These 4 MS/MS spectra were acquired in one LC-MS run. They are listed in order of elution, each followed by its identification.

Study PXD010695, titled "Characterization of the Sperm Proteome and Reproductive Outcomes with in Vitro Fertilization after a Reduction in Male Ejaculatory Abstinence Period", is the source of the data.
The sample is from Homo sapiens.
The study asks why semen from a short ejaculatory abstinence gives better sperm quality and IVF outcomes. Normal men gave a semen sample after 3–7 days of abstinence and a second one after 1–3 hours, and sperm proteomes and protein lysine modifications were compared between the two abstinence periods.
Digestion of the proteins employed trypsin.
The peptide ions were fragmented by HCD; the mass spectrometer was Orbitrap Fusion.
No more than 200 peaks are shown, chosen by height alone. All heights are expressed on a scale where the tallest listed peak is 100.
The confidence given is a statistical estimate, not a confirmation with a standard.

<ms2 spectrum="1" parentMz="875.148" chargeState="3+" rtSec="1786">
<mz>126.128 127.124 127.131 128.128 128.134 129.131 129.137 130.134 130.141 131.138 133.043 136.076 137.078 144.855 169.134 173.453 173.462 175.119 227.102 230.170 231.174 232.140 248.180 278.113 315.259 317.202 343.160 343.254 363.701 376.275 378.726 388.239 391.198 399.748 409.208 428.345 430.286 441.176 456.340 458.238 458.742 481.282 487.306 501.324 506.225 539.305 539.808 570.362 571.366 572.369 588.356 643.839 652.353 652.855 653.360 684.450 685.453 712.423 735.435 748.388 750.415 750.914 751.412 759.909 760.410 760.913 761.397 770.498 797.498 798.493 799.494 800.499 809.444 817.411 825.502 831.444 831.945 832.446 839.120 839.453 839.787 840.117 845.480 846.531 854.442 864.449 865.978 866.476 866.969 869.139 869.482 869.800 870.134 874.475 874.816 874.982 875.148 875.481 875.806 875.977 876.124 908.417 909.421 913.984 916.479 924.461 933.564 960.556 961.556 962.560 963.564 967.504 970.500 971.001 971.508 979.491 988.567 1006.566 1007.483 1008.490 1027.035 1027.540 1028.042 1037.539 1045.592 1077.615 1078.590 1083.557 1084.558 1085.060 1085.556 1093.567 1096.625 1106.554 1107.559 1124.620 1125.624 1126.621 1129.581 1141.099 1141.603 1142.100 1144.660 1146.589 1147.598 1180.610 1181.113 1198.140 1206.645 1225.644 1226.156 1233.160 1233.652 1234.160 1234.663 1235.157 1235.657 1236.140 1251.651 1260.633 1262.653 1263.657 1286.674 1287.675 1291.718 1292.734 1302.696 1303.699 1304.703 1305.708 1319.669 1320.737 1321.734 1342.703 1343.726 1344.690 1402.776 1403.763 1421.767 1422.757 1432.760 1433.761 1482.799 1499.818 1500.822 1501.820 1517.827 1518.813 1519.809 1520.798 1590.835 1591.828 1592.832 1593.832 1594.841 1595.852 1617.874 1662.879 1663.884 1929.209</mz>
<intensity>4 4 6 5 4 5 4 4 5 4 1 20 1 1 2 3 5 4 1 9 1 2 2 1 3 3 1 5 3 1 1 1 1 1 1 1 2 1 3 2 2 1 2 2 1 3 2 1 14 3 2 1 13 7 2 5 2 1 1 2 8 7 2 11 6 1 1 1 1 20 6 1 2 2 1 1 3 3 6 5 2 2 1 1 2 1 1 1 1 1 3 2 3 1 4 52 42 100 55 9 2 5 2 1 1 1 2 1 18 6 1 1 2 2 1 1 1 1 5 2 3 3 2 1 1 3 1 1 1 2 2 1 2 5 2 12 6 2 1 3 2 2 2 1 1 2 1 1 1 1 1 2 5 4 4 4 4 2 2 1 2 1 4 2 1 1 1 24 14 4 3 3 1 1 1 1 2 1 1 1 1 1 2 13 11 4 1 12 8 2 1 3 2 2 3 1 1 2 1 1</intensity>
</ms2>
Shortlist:
- (tmt)-IIDINYYPVPEAC(cam)LSNK(tmt)R (99%)
What each peak is: 126.128 = reporter ion, 127.124 = reporter ion, 127.131 = reporter ion, 128.128 = reporter ion, 128.134 = reporter ion, 129.131 = reporter ion, 129.137 = reporter ion, 130.134 = reporter ion, 130.141 = reporter ion, 131.138 = reporter ion, 133.043 = imm. C(cam), 136.076 = imm. Y, 137.078 = imm. Y 13C, 175.119 = y1, 227.102 = int PE, 230.170 = whole tag, 231.174 = whole tag 13C, 278.113 = int NY, 315.259 = a1, 343.160 = int DIN, 343.254 = b1, 391.198 = int INY, 428.345 = a2, 441.176 = int NYY, 456.340 = b2, 506.225 = int DINY, 539.305 = y7 2+, 539.808 = y7 2+ 13C, 571.366 = b3, 572.369 = b3 13C, 643.839 = y9-NH3 2+, 652.353 = y9 2+, 652.855 = y9 2+ 13C, 653.360 = y9 2+ 13C2, 684.450 = b4, 685.453 = b4 13C, 750.415 = y11 2+, 750.914 = y11 2+ 13C, 751.412 = y11 2+ 13C2, 770.498 = a5, 798.493 = b5, 799.494 = b5 13C, 800.499 = b5 13C2, 831.945 = y12 2+, 832.446 = y12 2+ 13C, 846.531 = y5, 869.139 = p-H2O 3+, 869.482 = p-NH3 3+, 875.148 = p 3+, 875.481 = p 3+ 13C, 933.564 = a6, 961.556 = b6, 962.560 = b6 13C, 963.564 = b6 13C2, 970.500 = y14 2+, 971.001 = y14 2+ 13C, 971.508 = y14 2+ 13C2, 1006.566 = y6, 1027.035 = y15 2+, 1027.540 = y15 2+ 13C, 1028.042 = y15 2+ 13C2, 1084.558 = y16 2+, 1085.060 = y16 2+ 13C, 1085.556 = y16 2+ 13C2, 1096.625 = a7, 1124.620 = b7, 1125.624 = b7 13C, 1126.621 = b7 13C2, 1141.099 = y17 2+, 1141.603 = y17 2+ 13C, 1142.100 = y17 2+ 13C2, 1206.645 = y8, 1286.674 = y9-NH3, 1287.675 = y9-NH3 13C, 1303.699 = y9, 1304.703 = y9 13C, 1305.708 = y9 13C2, 1320.737 = b9, 1321.734 = b9 13C, 1402.776 = y10, 1482.799 = y11-NH3, 1499.818 = y11, 1500.822 = y11 13C, 1501.820 = y11 13C2, 1617.874 = b12, 1662.879 = y12, 1663.884 = y12 13C
Another precursor seems to contribute: (tmt)-SLGPQLYGVFPEGR, charge 2, m/z 874.98; its peaks: 232.140 = y2, 430.286 = b2, 458.238 = y4, 487.306 = b3, 712.423 = b5, 761.397 = y7, 825.502 = b6, 924.461 = y8, 988.567 = b7, 1037.539 = y9, 1045.592 = b8, 1144.660 = b9, 1262.653 = y11, 1291.718 = b10, 1319.669 = y12, 1432.760 = y13, 1517.827 = b12

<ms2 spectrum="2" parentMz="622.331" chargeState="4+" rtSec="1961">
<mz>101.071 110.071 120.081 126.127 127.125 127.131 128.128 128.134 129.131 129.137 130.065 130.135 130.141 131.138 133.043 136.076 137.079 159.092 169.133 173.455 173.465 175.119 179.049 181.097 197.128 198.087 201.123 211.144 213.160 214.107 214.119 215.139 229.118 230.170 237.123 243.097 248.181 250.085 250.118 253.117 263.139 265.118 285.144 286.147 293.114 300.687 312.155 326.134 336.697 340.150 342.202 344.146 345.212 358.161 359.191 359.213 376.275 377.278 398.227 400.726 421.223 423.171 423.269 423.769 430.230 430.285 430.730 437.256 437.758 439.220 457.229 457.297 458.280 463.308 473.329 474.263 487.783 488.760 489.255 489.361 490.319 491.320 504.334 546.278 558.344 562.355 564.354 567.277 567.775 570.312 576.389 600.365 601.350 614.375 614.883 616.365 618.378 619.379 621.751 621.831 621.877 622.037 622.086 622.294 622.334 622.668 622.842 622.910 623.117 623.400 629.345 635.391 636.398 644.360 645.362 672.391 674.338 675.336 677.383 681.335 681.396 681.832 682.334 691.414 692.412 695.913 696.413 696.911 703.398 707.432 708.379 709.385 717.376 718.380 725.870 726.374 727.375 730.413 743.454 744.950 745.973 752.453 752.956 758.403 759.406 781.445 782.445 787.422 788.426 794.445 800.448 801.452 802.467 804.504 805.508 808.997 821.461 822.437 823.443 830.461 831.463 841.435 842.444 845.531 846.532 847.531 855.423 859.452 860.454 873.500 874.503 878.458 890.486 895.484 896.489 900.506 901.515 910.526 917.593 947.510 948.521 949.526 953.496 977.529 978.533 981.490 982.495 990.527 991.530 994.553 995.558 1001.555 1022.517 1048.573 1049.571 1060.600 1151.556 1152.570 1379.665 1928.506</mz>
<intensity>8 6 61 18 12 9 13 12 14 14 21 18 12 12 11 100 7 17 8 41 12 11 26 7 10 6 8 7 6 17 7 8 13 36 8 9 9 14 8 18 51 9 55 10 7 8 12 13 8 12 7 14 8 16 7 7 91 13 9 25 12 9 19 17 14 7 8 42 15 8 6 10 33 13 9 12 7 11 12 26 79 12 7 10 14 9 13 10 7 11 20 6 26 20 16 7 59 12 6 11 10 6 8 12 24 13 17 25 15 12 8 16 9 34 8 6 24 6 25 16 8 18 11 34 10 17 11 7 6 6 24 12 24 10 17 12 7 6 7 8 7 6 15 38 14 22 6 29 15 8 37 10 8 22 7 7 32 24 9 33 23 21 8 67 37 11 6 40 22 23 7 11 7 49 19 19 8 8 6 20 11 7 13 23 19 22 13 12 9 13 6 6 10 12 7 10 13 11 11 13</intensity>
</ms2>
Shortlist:
- (tmt)-EVWNTYELDLVNYQNK(tmt) (99%)
What each peak is: 101.071 = imm. Q, 126.127 = reporter ion, 127.125 = reporter ion, 127.131 = reporter ion, 128.128 = reporter ion, 128.134 = reporter ion, 129.131 = reporter ion, 129.137 = reporter ion, 130.135 = reporter ion, 130.141 = reporter ion, 131.138 = reporter ion, 136.076 = imm. Y, 137.079 = imm. Y 13C, 159.092 = imm. W, 230.170 = whole tag, 340.150 = int ELD-H2O, 342.202 = int LDL, 358.161 = int ELD, 359.213 = b1, 376.275 = y1, 377.278 = y1 13C, 430.285 = a2, 458.280 = b2, 490.319 = y2, 491.320 = y2 13C, 600.365 = y3-H2O, 601.350 = y3-NH3, 616.365 = a3, 618.378 = y3, 619.379 = y3 13C, 622.334 = p 4+, 644.360 = b3, 645.362 = b3 13C, 730.413 = a4, 758.403 = b4, 759.406 = b4 13C, 781.445 = y4, 782.445 = y4 13C, 841.435 = b5-H2O, 842.444 = b5-H2O 13C, 859.452 = b5, 860.454 = b5 13C, 878.458 = y5-NH3, 895.484 = y5, 896.489 = y5 13C, 977.529 = y6-NH3, 978.533 = y6-NH3 13C, 994.553 = y6, 995.558 = y6 13C, 1022.517 = b6, 1151.556 = b7, 1379.665 = b9

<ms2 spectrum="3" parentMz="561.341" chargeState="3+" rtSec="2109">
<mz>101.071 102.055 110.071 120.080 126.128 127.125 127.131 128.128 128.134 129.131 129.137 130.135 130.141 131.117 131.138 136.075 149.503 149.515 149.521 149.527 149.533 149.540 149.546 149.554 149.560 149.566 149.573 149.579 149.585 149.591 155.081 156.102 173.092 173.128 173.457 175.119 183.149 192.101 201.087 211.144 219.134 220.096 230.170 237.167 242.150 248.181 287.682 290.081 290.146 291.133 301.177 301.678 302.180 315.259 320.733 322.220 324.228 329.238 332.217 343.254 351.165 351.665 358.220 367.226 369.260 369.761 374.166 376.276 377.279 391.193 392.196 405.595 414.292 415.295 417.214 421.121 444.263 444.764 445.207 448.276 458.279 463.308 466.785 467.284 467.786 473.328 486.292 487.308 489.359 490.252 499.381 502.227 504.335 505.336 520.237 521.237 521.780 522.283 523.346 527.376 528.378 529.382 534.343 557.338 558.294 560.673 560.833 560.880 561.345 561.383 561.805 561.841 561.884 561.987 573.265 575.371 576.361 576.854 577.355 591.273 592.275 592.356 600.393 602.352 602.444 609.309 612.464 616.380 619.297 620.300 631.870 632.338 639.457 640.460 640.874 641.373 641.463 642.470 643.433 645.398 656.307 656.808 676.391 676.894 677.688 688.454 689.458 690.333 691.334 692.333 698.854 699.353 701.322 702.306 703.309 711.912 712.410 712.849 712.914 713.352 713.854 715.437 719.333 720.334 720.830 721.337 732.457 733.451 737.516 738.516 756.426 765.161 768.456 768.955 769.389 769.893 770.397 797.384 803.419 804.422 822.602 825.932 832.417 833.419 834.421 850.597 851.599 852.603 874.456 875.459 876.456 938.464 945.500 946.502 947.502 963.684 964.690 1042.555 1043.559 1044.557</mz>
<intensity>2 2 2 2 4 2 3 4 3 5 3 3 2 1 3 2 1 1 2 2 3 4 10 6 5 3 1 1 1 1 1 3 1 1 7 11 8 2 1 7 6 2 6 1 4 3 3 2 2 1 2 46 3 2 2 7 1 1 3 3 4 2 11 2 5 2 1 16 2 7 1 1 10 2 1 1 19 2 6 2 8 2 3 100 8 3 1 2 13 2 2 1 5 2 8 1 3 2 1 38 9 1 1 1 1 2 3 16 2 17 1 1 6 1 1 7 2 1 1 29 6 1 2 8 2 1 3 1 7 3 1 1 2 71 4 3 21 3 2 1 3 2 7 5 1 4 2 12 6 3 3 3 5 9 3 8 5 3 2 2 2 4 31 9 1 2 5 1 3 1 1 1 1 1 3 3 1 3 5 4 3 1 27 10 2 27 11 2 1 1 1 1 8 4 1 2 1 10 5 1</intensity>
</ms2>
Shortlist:
- (tmt)-IALLPLLQAETDR (99%)
What each peak is: 101.071 = imm. Q, 102.055 = imm. E, 126.128 = reporter ion, 127.125 = reporter ion, 127.131 = reporter ion, 128.128 = reporter ion, 128.134 = reporter ion, 129.131 = reporter ion, 129.137 = reporter ion, 130.135 = reporter ion, 130.141 = reporter ion, 131.138 = reporter ion, 175.119 = y1, 230.170 = whole tag, 290.146 = y2, 315.259 = a1, 324.228 = int LLP, 343.254 = b1, 351.165 = y6-H2O 2+, 351.665 = y6-H2O 2+ 13C, 374.166 = y3-NH3, 391.193 = y3, 392.196 = y3 13C, 414.292 = b2, 415.295 = b2 13C, 499.381 = a3, 502.227 = y4-H2O, 520.237 = y4, 521.237 = y4 13C, 521.780 = y9 2+, 522.283 = y9 2+ 13C, 527.376 = b3, 528.378 = b3 13C, 529.382 = b3 13C2, 573.265 = y5-H2O, 591.273 = y5, 592.275 = y5 13C, 612.464 = a4, 640.460 = b4, 641.463 = b4 13C, 642.470 = b4 13C2, 701.322 = y6-H2O, 702.306 = y6-NH3, 703.309 = y6-NH3 13C, 719.333 = y6, 720.334 = y6 13C, 721.337 = y6 13C2, 737.516 = b5, 738.516 = b5 13C, 822.602 = a6, 832.417 = y7, 833.419 = y7 13C, 834.421 = y7 13C2, 850.597 = b6, 851.599 = b6 13C, 852.603 = b6 13C2, 945.500 = y8, 946.502 = y8 13C, 947.502 = y8 13C2, 963.684 = b7, 964.690 = b7 13C, 1042.555 = y9, 1043.559 = y9 13C, 1044.557 = y9 13C2

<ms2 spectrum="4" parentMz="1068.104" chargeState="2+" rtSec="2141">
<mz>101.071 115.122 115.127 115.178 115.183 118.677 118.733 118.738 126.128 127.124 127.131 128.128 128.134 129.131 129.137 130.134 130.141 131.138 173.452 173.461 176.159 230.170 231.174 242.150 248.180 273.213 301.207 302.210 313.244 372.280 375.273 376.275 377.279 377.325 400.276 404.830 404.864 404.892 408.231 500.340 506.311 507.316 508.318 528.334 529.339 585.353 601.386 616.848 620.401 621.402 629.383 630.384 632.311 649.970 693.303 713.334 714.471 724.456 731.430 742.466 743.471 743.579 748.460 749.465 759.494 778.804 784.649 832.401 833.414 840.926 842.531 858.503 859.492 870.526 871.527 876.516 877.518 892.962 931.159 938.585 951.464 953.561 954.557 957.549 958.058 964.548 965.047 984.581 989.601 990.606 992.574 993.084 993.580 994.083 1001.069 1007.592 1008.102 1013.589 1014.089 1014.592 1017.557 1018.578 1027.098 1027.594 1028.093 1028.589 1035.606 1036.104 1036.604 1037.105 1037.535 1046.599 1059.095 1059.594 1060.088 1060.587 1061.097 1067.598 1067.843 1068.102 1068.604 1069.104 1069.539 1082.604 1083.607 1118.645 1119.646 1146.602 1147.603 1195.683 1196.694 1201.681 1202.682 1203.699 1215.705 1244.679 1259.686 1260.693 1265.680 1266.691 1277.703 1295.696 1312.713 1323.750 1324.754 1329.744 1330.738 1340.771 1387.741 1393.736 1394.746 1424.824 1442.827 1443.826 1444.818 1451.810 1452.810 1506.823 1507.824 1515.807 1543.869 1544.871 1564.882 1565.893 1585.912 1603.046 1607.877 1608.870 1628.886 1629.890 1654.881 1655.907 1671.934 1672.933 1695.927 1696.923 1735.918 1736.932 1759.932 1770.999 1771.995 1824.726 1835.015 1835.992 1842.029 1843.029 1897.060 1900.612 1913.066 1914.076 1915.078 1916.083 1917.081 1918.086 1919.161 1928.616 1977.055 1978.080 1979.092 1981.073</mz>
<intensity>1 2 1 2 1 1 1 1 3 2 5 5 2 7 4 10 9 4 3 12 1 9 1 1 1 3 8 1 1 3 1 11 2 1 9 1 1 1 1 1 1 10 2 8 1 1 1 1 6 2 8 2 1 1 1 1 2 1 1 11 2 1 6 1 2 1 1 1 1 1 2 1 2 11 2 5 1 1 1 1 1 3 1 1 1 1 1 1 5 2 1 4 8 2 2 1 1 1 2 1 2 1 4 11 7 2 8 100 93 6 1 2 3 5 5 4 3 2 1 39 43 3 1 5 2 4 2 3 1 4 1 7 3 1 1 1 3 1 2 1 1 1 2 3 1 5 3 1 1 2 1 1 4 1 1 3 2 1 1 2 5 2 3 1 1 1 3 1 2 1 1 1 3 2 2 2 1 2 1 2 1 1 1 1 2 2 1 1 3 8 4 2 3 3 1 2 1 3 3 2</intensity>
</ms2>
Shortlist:
- (tmt)-AVQTLQM(ox)ELQQIMK(tmt) (99%)
What each peak is: 101.071 = imm. Q, 126.128 = reporter ion, 127.124 = reporter ion, 127.131 = reporter ion, 128.128 = reporter ion, 128.134 = reporter ion, 129.131 = reporter ion, 129.137 = reporter ion, 130.134 = reporter ion, 130.141 = reporter ion, 131.138 = reporter ion, 230.170 = whole tag, 231.174 = whole tag 13C, 273.213 = a1, 301.207 = b1, 302.210 = b1 13C, 372.280 = a2, 376.275 = y1, 377.279 = y1 13C, 400.276 = b2, 500.340 = a3, 507.316 = y2, 508.318 = y2 13C, 528.334 = b3, 529.339 = b3 13C, 601.386 = a4, 620.401 = y3, 621.402 = y3 13C, 629.383 = b4, 630.384 = b4 13C, 714.471 = a5, 724.456 = b5-H2O, 731.430 = y4-NH3, 742.466 = b5, 743.471 = b5 13C, 748.460 = y4, 749.465 = y4 13C, 842.531 = a6, 859.492 = y5-NH3, 870.526 = b6, 871.527 = b6 13C, 876.516 = y5, 877.518 = y5 13C, 953.561 = b7-CH4SO, 954.557 = b7-CH4SO 13C, 989.601 = y6, 990.606 = y6 13C, 1017.557 = b7, 1036.104 = p-CH4SO 2+, 1036.604 = p-CH4SO 2+ 13C, 1037.105 = p-CH4SO 2+ 13C2, 1059.095 = p-H2O 2+, 1059.594 = p-NH3 2+, 1060.088 = p-NH3 2+ 13C, 1060.587 = p-NH3 2+ 13C2, 1061.097 = p-NH3 2+ 13C3, 1068.102 = p 2+, 1068.604 = p 2+ 13C, 1069.104 = p 2+ 13C2, 1082.604 = b8-CH4SO, 1083.607 = b8-CH4SO 13C, 1118.645 = y7, 1119.646 = y7 13C, 1146.602 = b8, 1147.603 = b8 13C, 1195.683 = b9-CH4SO, 1196.694 = b9-CH4SO 13C, 1201.681 = y8-CH4SO, 1202.682 = y8-CH4SO 13C, 1259.686 = b9, 1260.693 = b9 13C, 1265.680 = y8, 1266.691 = y8 13C, 1323.750 = b10-CH4SO, 1324.754 = b10-CH4SO 13C, 1329.744 = y9-CH4SO, 1330.738 = y9-CH4SO 13C, 1387.741 = b10, 1393.736 = y9, 1394.746 = y9 13C, 1442.827 = y10-CH4SO, 1443.826 = y10-CH4SO 13C, 1444.818 = y10-CH4SO 13C2, 1451.810 = b11-CH4SO, 1452.810 = b11-CH4SO 13C, 1506.823 = y10, 1507.824 = y10 13C, 1515.807 = b11, 1543.869 = y11-CH4SO, 1544.871 = y11-CH4SO 13C, 1564.882 = b12-CH4SO, 1565.893 = b12-CH4SO 13C, 1607.877 = y11, 1608.870 = y11 13C, 1628.886 = b12, 1629.890 = b12 13C, 1671.934 = y12-CH4SO, 1672.933 = y12-CH4SO 13C, 1695.927 = b13-CH4SO, 1696.923 = b13-CH4SO 13C, 1735.918 = y12, 1736.932 = y12 13C, 1759.932 = b13, 1770.999 = y13-CH4SO, 1771.995 = y13-CH4SO 13C